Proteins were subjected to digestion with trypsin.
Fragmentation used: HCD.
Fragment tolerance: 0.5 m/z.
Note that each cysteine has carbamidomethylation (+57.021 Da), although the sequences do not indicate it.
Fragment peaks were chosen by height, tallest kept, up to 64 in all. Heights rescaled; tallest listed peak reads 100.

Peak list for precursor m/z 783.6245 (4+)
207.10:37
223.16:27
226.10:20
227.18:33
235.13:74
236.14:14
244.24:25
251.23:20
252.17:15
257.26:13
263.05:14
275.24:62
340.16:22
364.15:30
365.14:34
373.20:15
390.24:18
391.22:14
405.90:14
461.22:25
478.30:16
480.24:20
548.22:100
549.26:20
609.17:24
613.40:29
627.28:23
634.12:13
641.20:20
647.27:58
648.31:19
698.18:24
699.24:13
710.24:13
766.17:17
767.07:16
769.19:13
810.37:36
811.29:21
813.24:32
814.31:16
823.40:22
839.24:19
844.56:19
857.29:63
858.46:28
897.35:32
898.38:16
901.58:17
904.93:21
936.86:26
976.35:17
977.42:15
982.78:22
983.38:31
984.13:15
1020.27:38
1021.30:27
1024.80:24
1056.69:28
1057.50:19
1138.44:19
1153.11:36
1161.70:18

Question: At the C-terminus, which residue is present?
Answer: Residue: lysine (K).

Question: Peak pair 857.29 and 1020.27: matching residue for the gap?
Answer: The peaks are 162.98 apart, matching tyrosine (Y) with residue mass 163.06.

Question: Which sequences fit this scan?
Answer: KFDSYSEYFGVINHIMDSTSYVSADKK, probability 0.98

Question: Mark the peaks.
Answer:
y2	275.24
b6++	365.14
b3-H2O or y3-NH3	373.20
y3	390.24
y4	461.22
b4	478.30
y5	548.22
y5 isotope	549.26
b5	641.20
y6	647.27
y6 isotope	648.31
b6-H2O	710.24
y7	810.37
y7 isotope	811.29
b7-H2O	839.24
b14++	844.56
b7	857.29
b7 isotope	858.46
y8	897.35
y8 isotope	898.38
y16++	904.93
y18++	983.38
b8	1020.27
b8 isotope	1021.30
y19++	1056.69
y20++	1138.44
b20++	1161.70

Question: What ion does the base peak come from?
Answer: mz=548.22; ion=y5; description=the last 5 residues (SADKK), charge 1+

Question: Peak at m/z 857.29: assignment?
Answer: The peak at m/z 857.29 belongs to b7, i.e. the first 7 residues (KFDSYSE), charge 1+.